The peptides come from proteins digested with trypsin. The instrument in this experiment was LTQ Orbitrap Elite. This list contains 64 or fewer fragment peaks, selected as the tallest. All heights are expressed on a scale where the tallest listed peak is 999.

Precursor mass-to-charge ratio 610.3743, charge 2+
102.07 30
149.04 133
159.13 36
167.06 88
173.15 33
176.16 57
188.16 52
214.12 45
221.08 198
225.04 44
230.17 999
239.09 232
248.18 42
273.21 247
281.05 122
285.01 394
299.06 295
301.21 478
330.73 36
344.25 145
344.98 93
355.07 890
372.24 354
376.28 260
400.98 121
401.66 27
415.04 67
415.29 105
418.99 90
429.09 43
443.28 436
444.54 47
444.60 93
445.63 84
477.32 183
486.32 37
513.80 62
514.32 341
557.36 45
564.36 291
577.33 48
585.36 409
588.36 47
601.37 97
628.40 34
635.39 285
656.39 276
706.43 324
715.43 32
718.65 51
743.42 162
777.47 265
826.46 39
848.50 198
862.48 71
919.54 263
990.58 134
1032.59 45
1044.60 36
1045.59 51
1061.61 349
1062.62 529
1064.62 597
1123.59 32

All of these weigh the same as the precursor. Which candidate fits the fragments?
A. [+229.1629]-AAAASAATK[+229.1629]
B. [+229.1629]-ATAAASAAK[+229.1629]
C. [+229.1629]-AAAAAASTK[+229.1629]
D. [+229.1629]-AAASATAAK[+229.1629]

[+229.1629]-AAAAAASTK[+229.1629] (C).

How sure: very strong, 99%
Annotation:
230.17 tag ion
301.21 b1+
443.28 b3+
585.36 b5+
372.24 b2+
514.32 b4+
706.43 y5+
564.36 y3+
635.39 y4+
656.39 b6+
777.47 y6+
919.54 y8+
376.28 y1+
273.21 a1+
848.50 y7+
477.32 y2+
743.42 b7+
344.25 a2+
415.29 a3+
601.37 precursor-H2O++
557.36 a5+
214.12 int. AAA
826.46 b8-H2O+
486.32 a4+
628.40 a6+
715.43 a7+